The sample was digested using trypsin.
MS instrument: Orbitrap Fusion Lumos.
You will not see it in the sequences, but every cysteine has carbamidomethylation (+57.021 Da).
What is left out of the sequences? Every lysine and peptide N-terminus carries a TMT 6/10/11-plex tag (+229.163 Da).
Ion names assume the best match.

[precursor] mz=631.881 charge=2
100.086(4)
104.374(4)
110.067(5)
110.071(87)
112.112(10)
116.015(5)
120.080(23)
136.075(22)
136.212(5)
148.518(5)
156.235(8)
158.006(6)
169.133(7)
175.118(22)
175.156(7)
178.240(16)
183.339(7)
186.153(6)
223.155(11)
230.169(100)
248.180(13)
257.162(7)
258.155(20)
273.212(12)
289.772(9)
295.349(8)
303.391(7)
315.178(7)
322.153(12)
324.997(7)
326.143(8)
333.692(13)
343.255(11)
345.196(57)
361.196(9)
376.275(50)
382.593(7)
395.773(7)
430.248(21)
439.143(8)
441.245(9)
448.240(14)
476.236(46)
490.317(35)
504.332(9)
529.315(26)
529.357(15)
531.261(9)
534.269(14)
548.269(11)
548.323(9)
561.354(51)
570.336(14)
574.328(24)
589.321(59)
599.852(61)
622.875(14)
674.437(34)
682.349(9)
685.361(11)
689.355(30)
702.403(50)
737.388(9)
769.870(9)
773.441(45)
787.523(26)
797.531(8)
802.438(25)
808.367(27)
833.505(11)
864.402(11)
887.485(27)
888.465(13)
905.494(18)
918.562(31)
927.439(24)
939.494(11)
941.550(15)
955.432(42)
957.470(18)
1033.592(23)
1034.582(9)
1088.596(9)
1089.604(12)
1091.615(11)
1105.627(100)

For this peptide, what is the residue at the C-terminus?
Lysine (K).

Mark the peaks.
[(376.28, "y1+ +K"), (490.32, "y2+ +N"), (561.35, "y3+ +A"), (674.44, "y4+ +L"), (787.52, "y5+ +L"), (918.56, "y6+ +M"), (345.20, "b1+ +D"), (476.24, "b2+ +M"), (589.32, "b3+ +L"), (702.40, "b4+ +L"), (773.44, "b5+ +A"), (887.49, "b6+ +N"), (448.24, "a2+"), (622.88, "prec-H2O++"), (230.17, "intact tag")]

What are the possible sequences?
DMLLANK
Assignment confidence: very high, 99%

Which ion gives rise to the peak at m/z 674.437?
m/z 674.437 is labelled y4+, which refers to the last 4 residues (LANK), charge 1+.

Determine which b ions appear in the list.
b1, b2, b3, b4, b5 and b6.